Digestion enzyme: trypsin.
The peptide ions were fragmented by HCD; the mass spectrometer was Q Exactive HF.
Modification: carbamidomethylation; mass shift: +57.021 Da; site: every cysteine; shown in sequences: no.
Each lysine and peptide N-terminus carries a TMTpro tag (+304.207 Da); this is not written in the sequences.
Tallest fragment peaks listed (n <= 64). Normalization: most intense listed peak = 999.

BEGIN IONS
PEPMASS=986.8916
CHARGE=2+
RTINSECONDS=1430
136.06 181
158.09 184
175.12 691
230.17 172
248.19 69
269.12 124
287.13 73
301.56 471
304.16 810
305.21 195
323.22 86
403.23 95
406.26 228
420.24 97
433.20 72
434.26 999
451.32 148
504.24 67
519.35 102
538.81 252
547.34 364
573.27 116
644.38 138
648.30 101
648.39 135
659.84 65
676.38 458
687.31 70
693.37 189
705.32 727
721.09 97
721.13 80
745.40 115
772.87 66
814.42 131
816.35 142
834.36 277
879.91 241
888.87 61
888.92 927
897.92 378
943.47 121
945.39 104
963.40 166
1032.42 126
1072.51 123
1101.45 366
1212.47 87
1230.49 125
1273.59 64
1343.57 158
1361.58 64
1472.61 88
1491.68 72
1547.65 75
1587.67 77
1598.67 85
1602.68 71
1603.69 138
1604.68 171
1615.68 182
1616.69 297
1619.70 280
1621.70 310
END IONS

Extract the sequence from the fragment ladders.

Precursor (2+) at m/z 986.8916: neutral mass 1971.769 Da.

Here is the y series, read from the C-terminus and starting from water plus a proton (19.018):
y1 175.12: +156.10 = R
y2 304.16: +129.04 = E
y3 433.20: +129.04 = E
y4 504.24: +71.04 = A
y6 648.30: +144.06 = perhaps G + S (order unknown)
y7 705.32: +57.02 = G
y8 834.36: +129.04 = E
y9 963.40: +129.04 = E
What is left from the last y ion to MH+: 1009.38 = an unresolved gap

For the b series, read from the N-terminus and start from a proton (1.007):
b1 434.26: +433.25 = E with the terminal +304.21
b2 547.34: +113.08 = L/I
b3 676.38: +129.04 = E

The complement of y 963.40 lies 334.00 from b 676.38: an unresolved gap

What the steps support is ELE<gap 334.00>EEG<gap 144.06>AEER; they leave the rest open. Any L could be I.

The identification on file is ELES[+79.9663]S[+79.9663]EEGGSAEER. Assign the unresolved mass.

334.00 Da is S[+79.9663]S[+79.9663], whose residues add up to 333.997.
144.06 Da is GS, whose residues add up to 144.053.
The peptide's calculated mass is 1971.767 Da.

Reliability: high
Peak labels: 158.09 (y1-NH3) | 175.12 (y1) | 287.13 (y2-NH3) | 304.16 (y2) | 305.21 (tag ion) | 406.26 (a1) | 433.20 (y3) | 434.26 (b1) | 504.24 (y4) | 519.35 (a2) | 547.34 (b2) | 573.27 (y5-H2O) | 648.30 (y6) | 648.39 (a3) | 676.38 (b3) | 687.31 (y7-H2O) | 705.32 (y7) | 745.40 (b4-H3PO4) | 816.35 (y8-H2O) | 834.36 (y8) | 945.39 (y9-H2O) | 963.40 (y9) | 1032.42 (y10-H3PO4)